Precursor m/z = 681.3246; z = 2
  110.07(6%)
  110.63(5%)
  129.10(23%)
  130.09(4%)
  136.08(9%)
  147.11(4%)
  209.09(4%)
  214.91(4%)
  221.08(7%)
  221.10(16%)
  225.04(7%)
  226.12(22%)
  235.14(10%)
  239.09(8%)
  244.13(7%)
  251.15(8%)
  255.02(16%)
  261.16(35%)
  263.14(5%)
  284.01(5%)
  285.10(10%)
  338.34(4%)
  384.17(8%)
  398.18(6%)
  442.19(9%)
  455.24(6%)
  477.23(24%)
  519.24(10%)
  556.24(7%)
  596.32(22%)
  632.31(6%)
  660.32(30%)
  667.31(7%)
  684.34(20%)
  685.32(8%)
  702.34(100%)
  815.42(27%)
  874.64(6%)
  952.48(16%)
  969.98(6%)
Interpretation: VYM(+15.99)HLPQTDNK 90%
Modifications: oxidation on M3
Theoretical neutral mass: 1360.6445 Da
Intensity explained: 75%
Protein: DNA-directed RNA polymerase II subunit RPB1 (POLR2A, P24928)
Measured neutral mass: 1360.635 Da
Fragment matches: {"147.11": "y1", "261.16": "y2", "477.23": "y4", "702.34": "y6", "815.42": "y7", "952.48": "y8", "263.14": "b2", "660.32": "b5", "129.10": "y1-18", "130.09": "y1-17", "244.13": "y2-17", "684.34": "y6-18", "685.32": "y6-17", "596.32": "b5-64", "235.14": "a2", "226.12": "internal-PQ", "251.15": "internal-HL", "285.10": "internal-M(+15.99)H", "442.19": "internal-PQTD", "556.24": "internal-PQTDN", "110.07": "imm H", "136.08": "imm Y"}

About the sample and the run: The origin of the sample is Homo sapiens. Protease for the digest: trypsin. Fragmentation mode: HCD.